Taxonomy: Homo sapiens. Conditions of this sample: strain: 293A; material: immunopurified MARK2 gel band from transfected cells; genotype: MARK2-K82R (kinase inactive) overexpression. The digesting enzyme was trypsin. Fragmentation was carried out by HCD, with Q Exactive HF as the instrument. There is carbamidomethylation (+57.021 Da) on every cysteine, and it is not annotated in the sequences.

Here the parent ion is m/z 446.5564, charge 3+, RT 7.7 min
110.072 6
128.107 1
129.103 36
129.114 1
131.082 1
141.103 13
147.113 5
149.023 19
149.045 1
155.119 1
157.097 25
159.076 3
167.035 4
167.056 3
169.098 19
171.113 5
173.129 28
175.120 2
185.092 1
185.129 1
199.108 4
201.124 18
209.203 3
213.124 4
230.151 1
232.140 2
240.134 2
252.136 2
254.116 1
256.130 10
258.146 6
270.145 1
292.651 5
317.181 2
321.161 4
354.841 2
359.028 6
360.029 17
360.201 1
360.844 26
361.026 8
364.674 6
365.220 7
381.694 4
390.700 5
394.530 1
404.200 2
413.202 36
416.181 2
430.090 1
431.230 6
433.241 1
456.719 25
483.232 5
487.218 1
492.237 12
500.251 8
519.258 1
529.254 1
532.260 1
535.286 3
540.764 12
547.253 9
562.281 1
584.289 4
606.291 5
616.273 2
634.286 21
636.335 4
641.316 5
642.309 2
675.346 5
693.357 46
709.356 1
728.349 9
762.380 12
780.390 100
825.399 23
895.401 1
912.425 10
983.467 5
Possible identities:
1. GVTPASPSGHSQGR: 99%
Mods: none; Elemental formula: C54H88N20O20; Theoretical neutral mass: 1336.6484 Da; Share of listed intensity explained: 40%; Source protein: Serine/threonine-protein kinase MARK2 (MARK2, Q7KZI7); Location: 614-627; Observed mass: 1336.647 Da; Peptide ends: one end was not made by the enzyme; Stretches of unproven order: G1-V2, H10-S11
Labelled peaks:
110.07	imm H
129.10	a2+
129.11	imm R
157.10	b2+
175.12	y1+
230.15	a3+
232.14	y2+
240.13	b3-H2O+
252.14	internal-TPA-H2O
256.13	internal-PAS
258.15	b3+
270.15	internal-TPA
292.65	y5++
321.16	y6++
360.20	y3+
360.84	y11+++
364.67	y7++
394.53	y12+++
404.20	y8-H2O++
413.20	y8++
456.72	y9++
483.23	y10-H2O++
492.24	y10++
540.76	y11++
584.29	y5+
641.32	y6+
728.35	y7+
825.40	y8+
895.40	y9-NH3+
912.43	y9+
983.47	y10+